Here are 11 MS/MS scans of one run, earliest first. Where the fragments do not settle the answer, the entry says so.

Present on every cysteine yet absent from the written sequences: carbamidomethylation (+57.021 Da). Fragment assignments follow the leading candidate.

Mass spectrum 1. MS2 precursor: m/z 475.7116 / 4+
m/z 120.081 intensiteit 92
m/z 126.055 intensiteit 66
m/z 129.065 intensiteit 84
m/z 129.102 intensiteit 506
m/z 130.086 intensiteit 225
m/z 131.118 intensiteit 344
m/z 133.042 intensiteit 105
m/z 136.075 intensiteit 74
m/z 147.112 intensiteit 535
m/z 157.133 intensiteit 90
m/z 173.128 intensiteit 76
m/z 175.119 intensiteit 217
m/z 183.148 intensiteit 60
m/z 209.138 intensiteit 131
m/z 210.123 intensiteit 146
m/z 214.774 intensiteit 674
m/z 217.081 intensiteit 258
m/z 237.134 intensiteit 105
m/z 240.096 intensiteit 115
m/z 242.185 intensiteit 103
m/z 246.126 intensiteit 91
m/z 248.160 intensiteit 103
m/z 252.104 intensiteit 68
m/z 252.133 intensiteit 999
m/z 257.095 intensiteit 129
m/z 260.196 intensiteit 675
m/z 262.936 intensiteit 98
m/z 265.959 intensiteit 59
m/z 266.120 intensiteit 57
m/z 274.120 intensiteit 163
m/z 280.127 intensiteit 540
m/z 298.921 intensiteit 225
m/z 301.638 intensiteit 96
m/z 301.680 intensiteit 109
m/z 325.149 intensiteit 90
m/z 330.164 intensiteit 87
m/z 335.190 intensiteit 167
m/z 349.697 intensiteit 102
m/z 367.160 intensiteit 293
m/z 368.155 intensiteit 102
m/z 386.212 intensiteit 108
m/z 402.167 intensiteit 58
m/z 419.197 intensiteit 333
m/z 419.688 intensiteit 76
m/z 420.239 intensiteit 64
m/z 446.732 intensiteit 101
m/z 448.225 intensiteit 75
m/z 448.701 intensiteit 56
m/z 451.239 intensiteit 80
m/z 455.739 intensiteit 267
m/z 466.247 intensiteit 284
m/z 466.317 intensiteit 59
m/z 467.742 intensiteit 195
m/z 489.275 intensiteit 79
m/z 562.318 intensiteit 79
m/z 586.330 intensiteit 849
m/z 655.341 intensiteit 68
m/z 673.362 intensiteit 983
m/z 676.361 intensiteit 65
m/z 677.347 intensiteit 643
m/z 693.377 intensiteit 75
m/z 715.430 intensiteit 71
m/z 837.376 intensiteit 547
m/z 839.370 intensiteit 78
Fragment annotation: none made
Best match: no reliable match

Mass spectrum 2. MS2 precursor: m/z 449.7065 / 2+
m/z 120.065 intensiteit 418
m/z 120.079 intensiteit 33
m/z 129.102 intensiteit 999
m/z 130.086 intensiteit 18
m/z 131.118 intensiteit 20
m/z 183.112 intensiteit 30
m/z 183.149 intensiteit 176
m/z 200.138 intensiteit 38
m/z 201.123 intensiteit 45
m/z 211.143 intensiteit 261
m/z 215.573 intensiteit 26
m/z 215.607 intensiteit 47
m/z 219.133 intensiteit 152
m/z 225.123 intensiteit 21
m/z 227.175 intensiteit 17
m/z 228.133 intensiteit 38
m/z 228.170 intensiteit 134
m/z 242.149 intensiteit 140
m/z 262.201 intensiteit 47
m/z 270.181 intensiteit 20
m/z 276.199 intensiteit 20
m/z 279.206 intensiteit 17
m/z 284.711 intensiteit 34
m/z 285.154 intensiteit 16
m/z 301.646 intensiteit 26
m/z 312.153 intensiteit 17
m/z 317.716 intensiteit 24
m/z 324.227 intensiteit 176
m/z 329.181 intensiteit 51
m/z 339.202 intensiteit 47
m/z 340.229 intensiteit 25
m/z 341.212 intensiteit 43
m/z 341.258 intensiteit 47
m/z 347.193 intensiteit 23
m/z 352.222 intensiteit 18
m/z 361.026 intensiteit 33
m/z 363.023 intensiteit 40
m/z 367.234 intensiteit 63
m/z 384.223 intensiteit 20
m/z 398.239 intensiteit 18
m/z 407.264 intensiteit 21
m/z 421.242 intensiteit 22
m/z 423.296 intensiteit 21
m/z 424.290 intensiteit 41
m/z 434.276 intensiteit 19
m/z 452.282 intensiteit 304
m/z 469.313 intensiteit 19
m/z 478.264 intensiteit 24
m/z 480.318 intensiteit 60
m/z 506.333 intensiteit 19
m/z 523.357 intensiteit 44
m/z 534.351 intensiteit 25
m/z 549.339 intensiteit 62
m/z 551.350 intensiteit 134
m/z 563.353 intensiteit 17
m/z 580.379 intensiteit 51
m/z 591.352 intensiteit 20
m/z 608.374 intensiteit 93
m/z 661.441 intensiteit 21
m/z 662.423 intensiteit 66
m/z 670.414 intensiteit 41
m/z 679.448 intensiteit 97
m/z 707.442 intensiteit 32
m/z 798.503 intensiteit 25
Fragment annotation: none made
Best match: no reliable match

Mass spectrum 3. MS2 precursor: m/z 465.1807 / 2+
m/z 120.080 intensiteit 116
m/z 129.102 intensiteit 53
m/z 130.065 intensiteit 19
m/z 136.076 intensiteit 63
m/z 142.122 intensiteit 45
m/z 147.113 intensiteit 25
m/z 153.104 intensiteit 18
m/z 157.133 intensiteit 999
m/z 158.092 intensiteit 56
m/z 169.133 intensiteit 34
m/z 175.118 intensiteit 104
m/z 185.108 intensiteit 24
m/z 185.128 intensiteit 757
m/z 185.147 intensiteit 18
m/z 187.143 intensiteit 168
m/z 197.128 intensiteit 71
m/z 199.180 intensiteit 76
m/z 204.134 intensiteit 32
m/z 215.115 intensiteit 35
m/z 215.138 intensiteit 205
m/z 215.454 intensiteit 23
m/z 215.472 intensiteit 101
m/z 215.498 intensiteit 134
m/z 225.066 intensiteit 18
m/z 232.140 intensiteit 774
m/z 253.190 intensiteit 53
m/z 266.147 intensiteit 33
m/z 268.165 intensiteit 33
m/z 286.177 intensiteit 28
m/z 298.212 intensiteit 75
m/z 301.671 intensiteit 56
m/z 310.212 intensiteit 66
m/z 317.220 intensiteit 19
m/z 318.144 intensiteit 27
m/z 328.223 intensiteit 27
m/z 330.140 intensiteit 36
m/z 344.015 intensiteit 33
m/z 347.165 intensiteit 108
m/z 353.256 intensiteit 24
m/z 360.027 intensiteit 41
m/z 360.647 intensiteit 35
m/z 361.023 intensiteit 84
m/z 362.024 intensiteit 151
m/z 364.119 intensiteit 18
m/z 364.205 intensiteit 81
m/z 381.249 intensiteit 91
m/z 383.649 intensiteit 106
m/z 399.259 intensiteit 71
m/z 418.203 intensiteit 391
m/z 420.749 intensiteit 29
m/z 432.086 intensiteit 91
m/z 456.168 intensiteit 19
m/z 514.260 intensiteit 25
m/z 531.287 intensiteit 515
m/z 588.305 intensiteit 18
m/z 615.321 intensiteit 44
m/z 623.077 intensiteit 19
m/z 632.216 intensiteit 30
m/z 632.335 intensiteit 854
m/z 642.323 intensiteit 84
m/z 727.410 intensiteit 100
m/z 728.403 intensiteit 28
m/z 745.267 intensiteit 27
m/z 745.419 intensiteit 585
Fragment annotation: none made
Best match: no peptide assigned

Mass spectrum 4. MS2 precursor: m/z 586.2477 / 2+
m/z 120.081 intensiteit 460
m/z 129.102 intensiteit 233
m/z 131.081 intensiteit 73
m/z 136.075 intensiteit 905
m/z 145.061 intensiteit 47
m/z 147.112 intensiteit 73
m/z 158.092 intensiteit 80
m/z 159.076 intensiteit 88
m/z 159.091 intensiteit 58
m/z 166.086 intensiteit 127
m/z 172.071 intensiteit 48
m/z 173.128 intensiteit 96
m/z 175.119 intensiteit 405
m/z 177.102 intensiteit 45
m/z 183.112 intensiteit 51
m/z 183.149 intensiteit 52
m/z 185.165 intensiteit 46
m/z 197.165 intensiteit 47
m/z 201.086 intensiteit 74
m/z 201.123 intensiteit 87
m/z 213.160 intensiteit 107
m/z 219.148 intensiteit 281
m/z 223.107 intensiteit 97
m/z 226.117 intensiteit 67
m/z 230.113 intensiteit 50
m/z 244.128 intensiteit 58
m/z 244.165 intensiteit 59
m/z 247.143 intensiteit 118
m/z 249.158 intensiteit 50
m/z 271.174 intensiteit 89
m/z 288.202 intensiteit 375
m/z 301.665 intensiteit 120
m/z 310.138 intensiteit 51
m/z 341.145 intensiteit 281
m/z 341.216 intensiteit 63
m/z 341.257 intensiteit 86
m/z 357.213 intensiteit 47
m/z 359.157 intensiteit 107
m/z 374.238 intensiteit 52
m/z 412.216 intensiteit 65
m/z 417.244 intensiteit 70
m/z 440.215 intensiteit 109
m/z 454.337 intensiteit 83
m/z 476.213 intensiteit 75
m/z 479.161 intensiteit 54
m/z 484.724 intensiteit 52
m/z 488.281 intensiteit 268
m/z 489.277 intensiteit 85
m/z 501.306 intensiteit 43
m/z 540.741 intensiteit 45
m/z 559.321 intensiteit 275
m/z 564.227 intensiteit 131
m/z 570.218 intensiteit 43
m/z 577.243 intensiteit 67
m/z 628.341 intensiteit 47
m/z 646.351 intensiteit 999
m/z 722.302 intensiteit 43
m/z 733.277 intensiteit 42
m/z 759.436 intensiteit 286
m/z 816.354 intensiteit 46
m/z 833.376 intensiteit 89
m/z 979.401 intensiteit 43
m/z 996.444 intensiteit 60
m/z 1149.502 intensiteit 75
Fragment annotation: none made
Best match: unknown

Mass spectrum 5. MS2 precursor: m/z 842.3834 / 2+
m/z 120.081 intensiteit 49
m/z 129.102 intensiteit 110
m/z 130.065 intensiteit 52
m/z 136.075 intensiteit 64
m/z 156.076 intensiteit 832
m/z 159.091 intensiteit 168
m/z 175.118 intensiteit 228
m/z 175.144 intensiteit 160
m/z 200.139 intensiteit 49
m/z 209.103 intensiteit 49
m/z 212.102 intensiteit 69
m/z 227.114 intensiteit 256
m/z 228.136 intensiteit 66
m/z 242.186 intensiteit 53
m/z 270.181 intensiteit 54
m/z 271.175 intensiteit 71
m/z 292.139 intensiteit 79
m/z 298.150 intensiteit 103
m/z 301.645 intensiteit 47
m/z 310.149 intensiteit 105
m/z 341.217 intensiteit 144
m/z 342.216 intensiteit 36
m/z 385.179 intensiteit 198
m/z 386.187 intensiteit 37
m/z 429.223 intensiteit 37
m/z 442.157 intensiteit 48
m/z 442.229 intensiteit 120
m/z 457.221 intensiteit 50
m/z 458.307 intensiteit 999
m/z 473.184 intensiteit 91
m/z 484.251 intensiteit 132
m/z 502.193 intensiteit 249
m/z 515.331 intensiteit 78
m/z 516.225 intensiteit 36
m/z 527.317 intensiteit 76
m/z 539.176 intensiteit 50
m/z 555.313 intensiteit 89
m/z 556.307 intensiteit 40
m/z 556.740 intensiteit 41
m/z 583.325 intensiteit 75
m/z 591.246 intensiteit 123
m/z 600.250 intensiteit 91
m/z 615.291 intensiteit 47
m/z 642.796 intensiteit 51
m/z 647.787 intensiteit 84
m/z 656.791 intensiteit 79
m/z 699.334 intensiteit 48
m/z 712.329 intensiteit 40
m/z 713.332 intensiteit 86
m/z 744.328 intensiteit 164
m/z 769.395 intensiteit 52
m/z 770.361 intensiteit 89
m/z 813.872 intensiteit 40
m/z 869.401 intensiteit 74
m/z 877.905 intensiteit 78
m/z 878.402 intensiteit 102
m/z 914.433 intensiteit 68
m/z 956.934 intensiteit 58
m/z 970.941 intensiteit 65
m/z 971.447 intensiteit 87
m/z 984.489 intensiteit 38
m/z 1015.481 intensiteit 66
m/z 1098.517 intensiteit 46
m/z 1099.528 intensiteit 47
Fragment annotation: none made
Best match: no reliable match

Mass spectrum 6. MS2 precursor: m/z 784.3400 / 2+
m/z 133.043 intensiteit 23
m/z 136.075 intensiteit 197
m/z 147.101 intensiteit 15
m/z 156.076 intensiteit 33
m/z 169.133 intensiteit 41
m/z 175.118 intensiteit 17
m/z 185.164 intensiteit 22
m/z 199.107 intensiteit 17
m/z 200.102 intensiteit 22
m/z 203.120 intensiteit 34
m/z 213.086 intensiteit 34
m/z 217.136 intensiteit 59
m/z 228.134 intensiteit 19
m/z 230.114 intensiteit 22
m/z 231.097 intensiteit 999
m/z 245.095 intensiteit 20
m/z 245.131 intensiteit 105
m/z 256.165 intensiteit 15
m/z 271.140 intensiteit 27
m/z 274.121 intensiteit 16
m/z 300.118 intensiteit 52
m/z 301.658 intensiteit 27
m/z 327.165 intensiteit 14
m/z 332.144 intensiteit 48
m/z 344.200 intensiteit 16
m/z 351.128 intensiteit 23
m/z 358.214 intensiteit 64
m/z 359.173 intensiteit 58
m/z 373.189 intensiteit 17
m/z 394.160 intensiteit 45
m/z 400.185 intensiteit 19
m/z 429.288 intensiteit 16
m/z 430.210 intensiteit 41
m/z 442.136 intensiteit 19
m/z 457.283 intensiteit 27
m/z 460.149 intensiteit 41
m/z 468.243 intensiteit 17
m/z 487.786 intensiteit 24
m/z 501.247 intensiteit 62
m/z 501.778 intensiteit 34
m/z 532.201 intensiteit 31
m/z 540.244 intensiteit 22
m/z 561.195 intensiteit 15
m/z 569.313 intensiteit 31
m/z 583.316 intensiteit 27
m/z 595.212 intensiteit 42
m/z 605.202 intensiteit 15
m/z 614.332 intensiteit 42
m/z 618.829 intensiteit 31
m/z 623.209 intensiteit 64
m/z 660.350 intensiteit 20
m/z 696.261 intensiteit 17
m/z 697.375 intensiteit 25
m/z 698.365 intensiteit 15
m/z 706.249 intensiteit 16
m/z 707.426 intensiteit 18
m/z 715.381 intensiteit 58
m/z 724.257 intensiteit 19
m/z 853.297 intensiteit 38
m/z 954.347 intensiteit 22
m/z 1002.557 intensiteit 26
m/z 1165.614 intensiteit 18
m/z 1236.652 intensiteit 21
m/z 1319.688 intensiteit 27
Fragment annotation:
- y2 +PD, 231.097
- y3 +Y, 394.160
- y7, 853.297
- y8 +T, 954.347
- b3 +MVQ, 359.173
- b4 +A, 430.210
- b5 +A, 501.247
- b6 +L, 614.332
- b7 +T, 715.381
- y2-H2O, 213.086
- y5-H2O, 623.209
- b7-H2O, 697.375
- a2, 203.120
- internal-TP, 199.107
- internal-QA, 200.102
- internal-VQ, 228.134
- internal-AAL, 256.165
- internal-QAA, 271.140
- internal-PDS, 300.118
- internal-PDSC, 460.149
- Imm-C(cam), 133.043
- Imm-Y, 136.075
Best match: MVQAALTPDSCYPD
ID confidence: 0.85
Precursor error: -2.5 ppm
Share of listed intensity explained: 63%
Bond coverage: 7 of 13
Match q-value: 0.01
Order taken from the database: M1-Q3, P8-C11, P13-D14

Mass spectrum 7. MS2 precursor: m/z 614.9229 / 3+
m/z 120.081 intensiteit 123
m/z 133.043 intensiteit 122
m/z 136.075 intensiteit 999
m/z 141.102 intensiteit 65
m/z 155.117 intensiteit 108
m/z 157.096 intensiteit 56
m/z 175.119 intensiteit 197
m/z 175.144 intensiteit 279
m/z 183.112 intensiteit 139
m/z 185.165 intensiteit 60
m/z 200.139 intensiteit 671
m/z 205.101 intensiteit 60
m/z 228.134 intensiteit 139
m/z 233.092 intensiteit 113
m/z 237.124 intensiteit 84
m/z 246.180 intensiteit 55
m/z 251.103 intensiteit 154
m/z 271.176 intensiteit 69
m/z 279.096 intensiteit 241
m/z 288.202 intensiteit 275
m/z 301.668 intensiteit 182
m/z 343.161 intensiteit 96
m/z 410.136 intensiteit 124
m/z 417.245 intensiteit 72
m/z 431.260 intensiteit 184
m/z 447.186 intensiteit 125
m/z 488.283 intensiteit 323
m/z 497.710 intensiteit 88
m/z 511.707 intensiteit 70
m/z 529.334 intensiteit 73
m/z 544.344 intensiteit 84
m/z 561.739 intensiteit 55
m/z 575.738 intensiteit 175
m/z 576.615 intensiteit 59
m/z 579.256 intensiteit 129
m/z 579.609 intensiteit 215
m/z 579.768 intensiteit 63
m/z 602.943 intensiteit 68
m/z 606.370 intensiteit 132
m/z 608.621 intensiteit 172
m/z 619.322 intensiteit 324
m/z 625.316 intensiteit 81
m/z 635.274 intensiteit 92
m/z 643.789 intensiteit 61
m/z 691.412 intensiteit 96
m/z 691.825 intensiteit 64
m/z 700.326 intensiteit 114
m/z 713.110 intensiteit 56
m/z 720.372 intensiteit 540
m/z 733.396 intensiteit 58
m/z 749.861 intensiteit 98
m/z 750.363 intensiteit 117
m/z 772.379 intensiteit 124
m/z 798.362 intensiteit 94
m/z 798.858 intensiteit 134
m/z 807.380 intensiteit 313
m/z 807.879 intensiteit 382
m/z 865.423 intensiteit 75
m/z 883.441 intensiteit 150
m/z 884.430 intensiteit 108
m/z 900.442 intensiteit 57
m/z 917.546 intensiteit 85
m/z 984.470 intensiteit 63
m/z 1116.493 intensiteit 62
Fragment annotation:
- y1 +R, 175.119
- y2 +L, 288.202
- y3 +E, 417.245
- y4 +A, 488.283
- y5 +M, 619.322
- y6 +T, 720.372
- y7 +Y, 883.441
- y8 +T, 984.470
- b2 +YD, 279.096
- b3 +M, 410.136
- y2-NH3, 271.176
- y7-H2O, 865.423
- a2, 251.103
- Imm-C(cam), 133.043
- Imm-Y, 136.075
Best match: YDMMGTCTYTMAELR
ID confidence: 0.99
Precursor error: +0.7 ppm
Share of listed intensity explained: 38%
Bond coverage: 10 of 14
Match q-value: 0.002
Order taken from the database: Y1-D2, M4-C7

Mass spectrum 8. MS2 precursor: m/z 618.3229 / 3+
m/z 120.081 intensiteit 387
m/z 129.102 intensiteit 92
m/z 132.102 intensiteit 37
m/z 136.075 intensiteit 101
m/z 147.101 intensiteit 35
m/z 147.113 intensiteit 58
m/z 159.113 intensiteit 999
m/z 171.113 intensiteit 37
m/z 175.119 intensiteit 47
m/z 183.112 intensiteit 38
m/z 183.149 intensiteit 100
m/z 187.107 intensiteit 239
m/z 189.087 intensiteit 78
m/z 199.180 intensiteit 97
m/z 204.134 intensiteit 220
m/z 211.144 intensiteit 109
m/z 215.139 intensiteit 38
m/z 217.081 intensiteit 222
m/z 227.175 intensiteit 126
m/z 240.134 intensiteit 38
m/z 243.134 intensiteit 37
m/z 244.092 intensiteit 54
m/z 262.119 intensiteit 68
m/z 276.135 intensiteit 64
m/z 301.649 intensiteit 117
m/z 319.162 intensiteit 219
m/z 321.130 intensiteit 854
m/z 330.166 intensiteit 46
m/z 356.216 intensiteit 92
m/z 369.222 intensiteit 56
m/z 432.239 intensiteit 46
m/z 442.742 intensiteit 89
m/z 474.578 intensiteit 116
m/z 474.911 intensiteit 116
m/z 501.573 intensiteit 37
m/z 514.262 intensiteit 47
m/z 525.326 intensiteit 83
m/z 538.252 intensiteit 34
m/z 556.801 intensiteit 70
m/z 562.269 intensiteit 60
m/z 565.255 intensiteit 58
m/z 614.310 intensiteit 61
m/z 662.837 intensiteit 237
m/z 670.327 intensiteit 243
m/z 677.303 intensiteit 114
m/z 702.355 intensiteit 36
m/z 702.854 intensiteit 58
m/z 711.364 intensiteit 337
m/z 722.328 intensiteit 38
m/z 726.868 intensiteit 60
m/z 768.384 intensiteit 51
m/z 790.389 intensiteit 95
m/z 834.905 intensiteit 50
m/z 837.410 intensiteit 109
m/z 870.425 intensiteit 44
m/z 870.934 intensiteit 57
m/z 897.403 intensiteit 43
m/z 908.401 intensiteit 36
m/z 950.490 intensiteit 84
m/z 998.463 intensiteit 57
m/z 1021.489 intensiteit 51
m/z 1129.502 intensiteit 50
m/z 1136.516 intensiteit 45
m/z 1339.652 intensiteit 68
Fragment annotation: none made
Best match: no reliable match

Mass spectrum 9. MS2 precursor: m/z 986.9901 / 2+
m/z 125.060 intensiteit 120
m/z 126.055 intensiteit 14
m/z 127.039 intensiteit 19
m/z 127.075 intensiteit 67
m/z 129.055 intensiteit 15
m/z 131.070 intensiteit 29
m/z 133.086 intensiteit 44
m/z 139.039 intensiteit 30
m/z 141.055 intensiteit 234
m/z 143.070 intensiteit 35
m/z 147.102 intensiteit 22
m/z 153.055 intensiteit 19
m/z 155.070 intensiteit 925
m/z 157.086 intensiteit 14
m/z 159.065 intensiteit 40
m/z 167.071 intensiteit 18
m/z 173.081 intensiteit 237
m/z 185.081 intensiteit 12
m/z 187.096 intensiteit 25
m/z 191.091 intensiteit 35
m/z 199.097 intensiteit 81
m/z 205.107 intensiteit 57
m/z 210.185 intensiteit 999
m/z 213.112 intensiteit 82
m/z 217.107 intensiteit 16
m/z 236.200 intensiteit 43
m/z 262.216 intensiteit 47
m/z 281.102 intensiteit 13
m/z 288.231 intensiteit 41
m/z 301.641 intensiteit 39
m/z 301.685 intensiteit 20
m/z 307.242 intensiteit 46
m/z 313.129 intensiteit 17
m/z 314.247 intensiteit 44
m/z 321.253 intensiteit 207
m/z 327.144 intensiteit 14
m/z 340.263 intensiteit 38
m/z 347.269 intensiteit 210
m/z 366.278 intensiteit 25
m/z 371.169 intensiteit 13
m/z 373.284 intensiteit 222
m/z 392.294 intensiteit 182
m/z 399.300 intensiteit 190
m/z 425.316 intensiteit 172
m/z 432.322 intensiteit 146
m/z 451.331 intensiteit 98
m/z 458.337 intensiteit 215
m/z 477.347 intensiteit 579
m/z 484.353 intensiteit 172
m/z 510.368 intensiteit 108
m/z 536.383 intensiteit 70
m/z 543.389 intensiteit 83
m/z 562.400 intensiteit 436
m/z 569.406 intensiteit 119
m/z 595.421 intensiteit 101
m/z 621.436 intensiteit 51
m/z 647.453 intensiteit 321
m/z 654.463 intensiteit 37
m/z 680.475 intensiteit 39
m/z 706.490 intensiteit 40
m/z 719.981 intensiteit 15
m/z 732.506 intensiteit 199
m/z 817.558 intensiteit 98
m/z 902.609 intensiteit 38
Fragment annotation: none made
Best match: no peptide assigned

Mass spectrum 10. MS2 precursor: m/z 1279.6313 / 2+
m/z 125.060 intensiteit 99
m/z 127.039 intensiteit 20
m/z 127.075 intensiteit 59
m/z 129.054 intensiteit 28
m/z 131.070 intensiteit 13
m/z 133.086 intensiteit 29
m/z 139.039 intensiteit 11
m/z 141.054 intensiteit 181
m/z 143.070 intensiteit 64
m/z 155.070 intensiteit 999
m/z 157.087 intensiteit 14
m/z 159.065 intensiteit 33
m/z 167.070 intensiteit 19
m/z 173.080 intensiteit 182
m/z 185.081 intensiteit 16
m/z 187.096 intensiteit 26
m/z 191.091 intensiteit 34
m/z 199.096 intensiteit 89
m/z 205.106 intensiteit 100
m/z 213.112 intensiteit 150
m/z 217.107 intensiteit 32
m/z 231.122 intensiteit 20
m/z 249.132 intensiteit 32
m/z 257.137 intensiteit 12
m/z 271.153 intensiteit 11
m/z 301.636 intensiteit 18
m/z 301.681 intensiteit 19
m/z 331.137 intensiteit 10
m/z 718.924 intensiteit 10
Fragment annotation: none made
Best match: no reliable match

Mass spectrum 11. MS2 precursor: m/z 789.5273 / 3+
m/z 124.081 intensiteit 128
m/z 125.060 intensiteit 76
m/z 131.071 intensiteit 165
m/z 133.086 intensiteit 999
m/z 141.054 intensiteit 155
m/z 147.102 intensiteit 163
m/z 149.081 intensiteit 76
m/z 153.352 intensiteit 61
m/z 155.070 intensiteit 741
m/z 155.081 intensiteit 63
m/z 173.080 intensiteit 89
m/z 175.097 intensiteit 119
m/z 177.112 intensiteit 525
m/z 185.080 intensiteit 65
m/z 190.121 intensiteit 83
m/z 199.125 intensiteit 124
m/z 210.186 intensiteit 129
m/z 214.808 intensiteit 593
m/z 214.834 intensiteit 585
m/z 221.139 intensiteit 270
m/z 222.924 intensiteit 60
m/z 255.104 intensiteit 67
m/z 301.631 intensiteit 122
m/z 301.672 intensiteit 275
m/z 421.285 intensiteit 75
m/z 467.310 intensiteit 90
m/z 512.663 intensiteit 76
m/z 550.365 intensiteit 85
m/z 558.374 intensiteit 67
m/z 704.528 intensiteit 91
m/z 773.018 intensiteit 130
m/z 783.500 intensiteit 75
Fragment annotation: none made
Best match: no peptide assigned

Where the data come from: The sample originates from Mus musculus. The sample: material: prostate tissue small extracellular vesicles; extract: ultracentrifugation with iodixanol density cushion. Proteolytic enzyme: trypsin. Recorded with HCD fragmentation (instrument: Q Exactive HF).